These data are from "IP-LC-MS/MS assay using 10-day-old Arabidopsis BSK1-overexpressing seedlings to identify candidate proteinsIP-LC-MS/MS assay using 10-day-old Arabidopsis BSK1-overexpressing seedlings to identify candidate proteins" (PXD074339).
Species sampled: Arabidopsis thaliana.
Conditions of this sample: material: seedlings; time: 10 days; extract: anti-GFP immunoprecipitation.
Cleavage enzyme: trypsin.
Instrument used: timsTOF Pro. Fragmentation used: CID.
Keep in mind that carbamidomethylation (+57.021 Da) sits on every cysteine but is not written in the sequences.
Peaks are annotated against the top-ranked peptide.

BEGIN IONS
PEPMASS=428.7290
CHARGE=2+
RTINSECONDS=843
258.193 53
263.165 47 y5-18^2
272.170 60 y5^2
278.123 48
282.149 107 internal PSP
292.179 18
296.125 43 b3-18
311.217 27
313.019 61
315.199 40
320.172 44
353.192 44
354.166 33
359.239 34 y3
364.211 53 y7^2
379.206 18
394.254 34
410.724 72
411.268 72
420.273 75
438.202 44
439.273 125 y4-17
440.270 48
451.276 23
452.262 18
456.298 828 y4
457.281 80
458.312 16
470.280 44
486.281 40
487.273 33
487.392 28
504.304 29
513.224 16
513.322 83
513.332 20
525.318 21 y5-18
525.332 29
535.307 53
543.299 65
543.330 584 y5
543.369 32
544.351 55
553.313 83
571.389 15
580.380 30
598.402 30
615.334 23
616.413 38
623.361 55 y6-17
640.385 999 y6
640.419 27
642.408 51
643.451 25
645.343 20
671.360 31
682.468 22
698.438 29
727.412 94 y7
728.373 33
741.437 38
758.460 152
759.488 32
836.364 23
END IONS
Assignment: ESPSPALR, confident, 98%
Theoretical neutral mass: 855.4450 Da
Matched intensity: 59%
Bond coverage: 5 of 7
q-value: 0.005
Neutral mass: 855.443 Da
Order taken from the database: A6-R8